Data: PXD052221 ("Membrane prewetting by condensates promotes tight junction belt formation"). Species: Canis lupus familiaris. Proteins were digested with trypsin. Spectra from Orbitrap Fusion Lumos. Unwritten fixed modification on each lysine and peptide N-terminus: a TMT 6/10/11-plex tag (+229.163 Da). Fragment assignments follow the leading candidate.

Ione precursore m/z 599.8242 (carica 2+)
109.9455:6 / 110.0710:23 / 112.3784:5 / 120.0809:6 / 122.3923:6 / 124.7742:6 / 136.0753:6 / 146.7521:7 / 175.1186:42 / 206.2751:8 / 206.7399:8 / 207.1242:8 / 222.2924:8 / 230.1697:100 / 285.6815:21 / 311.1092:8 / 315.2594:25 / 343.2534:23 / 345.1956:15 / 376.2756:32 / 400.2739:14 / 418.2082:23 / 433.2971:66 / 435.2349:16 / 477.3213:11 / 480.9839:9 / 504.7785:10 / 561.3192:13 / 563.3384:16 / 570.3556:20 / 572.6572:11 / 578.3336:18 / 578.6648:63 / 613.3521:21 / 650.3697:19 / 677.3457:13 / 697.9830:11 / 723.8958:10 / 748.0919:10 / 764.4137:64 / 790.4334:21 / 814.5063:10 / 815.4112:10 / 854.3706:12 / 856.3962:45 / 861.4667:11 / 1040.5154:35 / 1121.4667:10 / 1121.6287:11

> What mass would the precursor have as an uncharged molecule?
From (m/z − 1.00728) × 2 we get 1197.634 Da.

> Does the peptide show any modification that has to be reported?
No, nothing to report.

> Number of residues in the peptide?
Residues: 8.

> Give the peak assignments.
y1+ at 175.1186, y3+ at 435.2349, y7+ at 856.3962, b1+ at 343.2534, b2+ at 400.2739, b3+ at 563.3384, b4+ at 650.3697, b5+ at 764.4137, b6+ at 861.4667, y3-NH3+ at 418.2082, a1+ at 315.2594, immonium Y at 136.0753, cleaved tag at 230.1697

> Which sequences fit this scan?
LGYSNPYR
Posterior probability: 99%

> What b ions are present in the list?
b1, b2, b3, b4, b5 and b6.

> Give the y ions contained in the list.
y1, y3 and y7.

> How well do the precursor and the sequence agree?
The calculated m/z is 599.8245, so the error is -0.6 ppm.